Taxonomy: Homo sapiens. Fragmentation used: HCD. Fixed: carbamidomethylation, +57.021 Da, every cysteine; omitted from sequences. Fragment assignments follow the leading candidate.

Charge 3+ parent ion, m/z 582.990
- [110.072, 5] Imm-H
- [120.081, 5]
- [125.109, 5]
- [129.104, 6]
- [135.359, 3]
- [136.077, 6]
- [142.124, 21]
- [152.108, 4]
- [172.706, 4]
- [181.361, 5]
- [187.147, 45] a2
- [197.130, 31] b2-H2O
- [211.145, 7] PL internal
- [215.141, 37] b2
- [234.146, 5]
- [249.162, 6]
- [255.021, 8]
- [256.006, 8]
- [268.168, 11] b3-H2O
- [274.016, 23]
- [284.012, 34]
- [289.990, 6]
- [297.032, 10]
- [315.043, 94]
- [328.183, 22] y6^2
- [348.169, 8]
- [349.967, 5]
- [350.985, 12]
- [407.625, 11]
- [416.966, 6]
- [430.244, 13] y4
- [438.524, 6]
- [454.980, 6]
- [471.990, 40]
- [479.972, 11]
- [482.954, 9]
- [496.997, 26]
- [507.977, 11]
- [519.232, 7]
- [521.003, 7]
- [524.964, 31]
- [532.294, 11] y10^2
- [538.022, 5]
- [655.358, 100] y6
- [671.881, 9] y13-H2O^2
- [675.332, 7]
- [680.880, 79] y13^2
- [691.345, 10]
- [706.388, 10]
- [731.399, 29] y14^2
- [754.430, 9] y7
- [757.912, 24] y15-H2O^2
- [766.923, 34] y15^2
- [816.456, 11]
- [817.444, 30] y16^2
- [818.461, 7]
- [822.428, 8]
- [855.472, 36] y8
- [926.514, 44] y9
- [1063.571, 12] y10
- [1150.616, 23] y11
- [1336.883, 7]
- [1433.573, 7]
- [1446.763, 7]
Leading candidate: LTATPLSHATVPQSPAR - 0.90
PTMs: none; Formula: C76H127N23O24; Theoretical neutral mass: 1745.9424 Da; Explained intensity: 54%; Protein: SNF-related serine/threonine-protein kinase (SNRK, Q9NRH2); Taxon: Homo sapiens; Precursor neutral mass: 1745.948 Da; Stretches of unproven order: P5-L6, P12-Q13, S14-R17